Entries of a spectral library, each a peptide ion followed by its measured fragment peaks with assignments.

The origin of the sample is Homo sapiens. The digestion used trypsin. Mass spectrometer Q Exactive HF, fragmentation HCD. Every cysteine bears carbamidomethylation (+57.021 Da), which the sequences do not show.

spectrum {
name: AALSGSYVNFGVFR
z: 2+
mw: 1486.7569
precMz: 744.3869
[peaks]
(120.081 | 52) "Imm-F"
(129.102 | 44)
(130.065 | 35)
(130.086 | 24)
(136.076 | 43) "Imm-Y"
(143.082 | 23) "b2"
(147.113 | 32)
(159.092 | 45)
(160.043 | 20)
(175.119 | 35) "y1"
(178.053 | 60)
(185.165 | 47)
(187.144 | 47)
(201.124 | 32)
(210.025 | 100)
(213.160 | 27)
(217.137 | 59)
(245.131 | 18)
(249.123 | 18)
(256.165 | 21) "b3"
(279.134 | 30)
(284.174 | 26)
(299.062 | 23)
(301.059 | 17)
(304.023 | 19)
(360.158 | 27)
(447.256 | 39)
(478.278 | 21) "y4"
(690.356 | 22)
(739.388 | 60) "y6"
(777.389 | 44)
(838.455 | 42) "y7"
(890.474 | 17)
(940.496 | 22)
(965.453 | 18)
(1001.523 | 32) "y8"
(1088.551 | 31) "y9"
(1145.572 | 55) "y10"
(1232.606 | 90) "y11"
(1242.598 | 26)
}
Certainty: 99%